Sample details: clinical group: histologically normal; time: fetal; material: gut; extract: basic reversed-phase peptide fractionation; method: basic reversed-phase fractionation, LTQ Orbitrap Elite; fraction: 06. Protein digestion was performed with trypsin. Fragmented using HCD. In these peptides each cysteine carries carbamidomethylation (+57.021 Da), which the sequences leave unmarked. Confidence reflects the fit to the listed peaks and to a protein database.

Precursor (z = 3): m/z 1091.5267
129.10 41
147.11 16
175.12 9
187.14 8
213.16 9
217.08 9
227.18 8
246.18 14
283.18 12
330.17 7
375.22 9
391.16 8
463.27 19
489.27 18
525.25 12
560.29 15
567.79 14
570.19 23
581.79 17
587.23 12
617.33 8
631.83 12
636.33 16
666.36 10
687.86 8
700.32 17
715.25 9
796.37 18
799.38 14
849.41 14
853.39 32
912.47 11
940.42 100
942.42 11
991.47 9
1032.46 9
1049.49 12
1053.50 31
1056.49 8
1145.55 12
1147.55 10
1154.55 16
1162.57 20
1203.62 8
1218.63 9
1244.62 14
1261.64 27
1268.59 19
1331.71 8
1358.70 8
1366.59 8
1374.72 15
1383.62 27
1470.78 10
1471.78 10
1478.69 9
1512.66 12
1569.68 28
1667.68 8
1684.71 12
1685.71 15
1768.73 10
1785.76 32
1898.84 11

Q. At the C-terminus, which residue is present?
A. K, lysine.

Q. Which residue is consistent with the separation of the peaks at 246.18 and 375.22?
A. Measured gap 129.04 versus residue mass 129.04: a match to glutamate (E).

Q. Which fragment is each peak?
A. [(147.11, "y1 +K"), (246.18, "y2 +V"), (375.22, "y3 +E"), (489.27, "y4 +N"), (636.33, "y5 +F"), (796.37, "y6 +C"), (853.39, "y7 +G"), (940.42, "y8 +S"), (1053.50, "y9 +I"), (1154.55, "y10 +T"), (1268.59, "y11 +N"), (1383.62, "y12 +D"), (1512.66, "y13 +E"), (1569.68, "y14 +G"), (1684.71, "y15 +D"), (1785.76, "y16 +T"), (1898.84, "y17 +L"), (463.27, "b3 +[Carbamyl]-KKY"), (1049.49, "b9"), (525.25, "b9^2+"), (1162.57, "b10 +I"), (581.79, "b10^2+"), (1261.64, "b11 +V"), (1374.72, "b12 +L"), (687.86, "b12^2+"), (129.10, "y1-H2O"), (1366.59, "y12-NH3"), (1667.68, "y15-NH3"), (1768.73, "y16-NH3"), (1478.69, "y27-NH3^2+"), (283.18, "b2-NH3"), (1032.46, "b9-NH3"), (1145.55, "b10-NH3"), (1244.62, "b11-NH3"), (1470.78, "b13-NH3"), (213.16, "internal-IV"), (217.08, "internal-TD"), (227.18, "internal-LL"), (330.17, "internal-SEI"), (391.16, "internal-FNE"), (587.23, "internal-PTDGSE"), (1471.78, "b13-NH3 isotope"), (1685.71, "y15 isotope")]

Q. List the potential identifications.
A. [Carbamyl]-KKYPTDGSEIVLLTDGEDNTISGCFNEVK
Est. probability: 0.98

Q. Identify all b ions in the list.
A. b3, b9, b10, b11 and b12.